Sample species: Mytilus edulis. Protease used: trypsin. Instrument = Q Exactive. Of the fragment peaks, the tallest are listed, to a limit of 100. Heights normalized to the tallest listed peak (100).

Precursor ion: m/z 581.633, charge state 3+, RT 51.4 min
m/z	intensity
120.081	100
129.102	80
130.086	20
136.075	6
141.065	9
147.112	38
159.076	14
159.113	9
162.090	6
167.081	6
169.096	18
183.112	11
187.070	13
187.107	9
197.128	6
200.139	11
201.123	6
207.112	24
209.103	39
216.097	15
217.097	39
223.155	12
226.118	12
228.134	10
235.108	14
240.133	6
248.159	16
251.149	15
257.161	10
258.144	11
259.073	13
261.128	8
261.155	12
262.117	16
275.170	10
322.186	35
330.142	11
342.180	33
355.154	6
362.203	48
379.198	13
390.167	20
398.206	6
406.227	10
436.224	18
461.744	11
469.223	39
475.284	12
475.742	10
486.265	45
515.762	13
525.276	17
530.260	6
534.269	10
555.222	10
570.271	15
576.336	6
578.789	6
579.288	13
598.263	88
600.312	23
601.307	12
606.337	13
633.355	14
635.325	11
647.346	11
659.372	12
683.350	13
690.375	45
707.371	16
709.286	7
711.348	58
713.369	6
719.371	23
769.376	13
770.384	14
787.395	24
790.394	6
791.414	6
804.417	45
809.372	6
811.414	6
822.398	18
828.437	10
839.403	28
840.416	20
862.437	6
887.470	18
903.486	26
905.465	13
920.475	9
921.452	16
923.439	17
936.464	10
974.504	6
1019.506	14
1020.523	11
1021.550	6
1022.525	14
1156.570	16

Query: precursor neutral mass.
Subtract 1.00728 from the m/z and multiply the result by 3: 1741.877 Da.

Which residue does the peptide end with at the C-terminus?
K, that is, lysine.

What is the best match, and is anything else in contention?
{"FSAPALHNNANSLSTAK": "almost certain, 99%"}

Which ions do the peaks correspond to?
120.08 [imm F], 129.10 [y1-H2O], 130.09 [y1-NH3], 147.11 [y1], 200.14 [y2-H2O], 201.12 [y2-NH3], 207.11 [a2], 217.10 [b2-H2O], 235.11 [b2], 240.13 [int(APA)], 251.15 [y5-H2O++], 406.23 [y4], 570.27 [y11-NH3++], 578.79 [y11++], 606.34 [y6], 635.33 [y12++], 719.37 [y14++], 790.39 [b16-NH3++], 791.41 [y8], 887.47 [y9-H2O], 905.47 [y9], 1019.51 [y10], 1156.57 [y11]
Further peaks fit a co-eluting peptide: AHIM(ox)EIQVNGGTISQK, charge 3, m/z 581.30; its peaks: 209.10 [b2], 275.17 [y2], 322.19 [b3], 362.20 [y3], 469.22 [b4], 475.28 [y4], 576.34 [y5], 598.26 [b5], 633.36 [y6], 690.38 [y7], 711.35 [b6], 804.42 [y8], 839.40 [b7], 903.49 [y9]